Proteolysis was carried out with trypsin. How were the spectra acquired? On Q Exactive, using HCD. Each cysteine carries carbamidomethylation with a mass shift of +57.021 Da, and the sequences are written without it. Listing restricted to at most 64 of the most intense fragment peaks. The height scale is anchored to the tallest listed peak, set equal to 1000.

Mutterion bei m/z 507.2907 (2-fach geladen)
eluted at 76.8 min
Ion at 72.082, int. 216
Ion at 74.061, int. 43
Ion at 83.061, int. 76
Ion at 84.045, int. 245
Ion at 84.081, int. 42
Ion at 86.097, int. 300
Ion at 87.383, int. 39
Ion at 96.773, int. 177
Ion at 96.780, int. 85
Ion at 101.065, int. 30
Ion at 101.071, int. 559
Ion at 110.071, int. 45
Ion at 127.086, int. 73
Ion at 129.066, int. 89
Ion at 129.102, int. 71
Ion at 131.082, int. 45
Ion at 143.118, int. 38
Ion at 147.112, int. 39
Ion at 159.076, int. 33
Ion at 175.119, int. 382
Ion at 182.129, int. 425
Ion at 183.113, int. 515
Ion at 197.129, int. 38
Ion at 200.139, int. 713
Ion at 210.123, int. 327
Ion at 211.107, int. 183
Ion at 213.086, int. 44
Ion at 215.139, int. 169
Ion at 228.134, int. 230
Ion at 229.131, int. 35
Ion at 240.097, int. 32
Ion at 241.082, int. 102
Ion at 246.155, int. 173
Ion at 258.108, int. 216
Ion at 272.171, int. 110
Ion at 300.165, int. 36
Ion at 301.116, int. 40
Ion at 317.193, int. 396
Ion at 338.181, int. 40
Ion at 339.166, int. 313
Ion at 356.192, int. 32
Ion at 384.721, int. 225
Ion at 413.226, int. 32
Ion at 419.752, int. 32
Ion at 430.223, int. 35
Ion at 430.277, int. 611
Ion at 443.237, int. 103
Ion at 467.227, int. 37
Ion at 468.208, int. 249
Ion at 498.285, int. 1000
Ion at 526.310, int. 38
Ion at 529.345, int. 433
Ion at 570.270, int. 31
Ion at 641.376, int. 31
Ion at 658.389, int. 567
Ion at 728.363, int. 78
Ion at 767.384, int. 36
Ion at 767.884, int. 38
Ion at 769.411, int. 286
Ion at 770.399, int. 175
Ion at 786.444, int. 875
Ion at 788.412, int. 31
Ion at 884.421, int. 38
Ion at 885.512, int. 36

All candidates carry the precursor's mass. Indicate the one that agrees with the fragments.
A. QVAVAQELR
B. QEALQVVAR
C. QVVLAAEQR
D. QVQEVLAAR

D, sequence QVQEVLAAR. A count of matched b and y ions gives 4 for A, 4 for B, 4 for C and 10 for D.

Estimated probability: 0.99
Fragment assignments: [(72.082, "imm. V"), (84.045, "imm. E-H2O"), (86.097, "imm. L/I"), (101.071, "a1"), (175.119, "y1"), (200.139, "a2"), (210.123, "b2-H2O"), (211.107, "b2-NH3"), (228.134, "b2"), (229.131, "y2-NH3"), (240.097, "internal QE-H2O"), (246.155, "y2"), (258.108, "internal QE"), (300.165, "y3-NH3"), (317.193, "y3"), (338.181, "b3-H2O"), (339.166, "b3-NH3"), (356.192, "b3"), (384.721, "y7-H2O++"), (430.277, "y4"), (467.227, "b4-H2O"), (468.208, "b4-NH3"), (498.285, "p-H2O++"), (529.345, "y5"), (658.389, "y6"), (786.444, "y7"), (885.512, "y8")]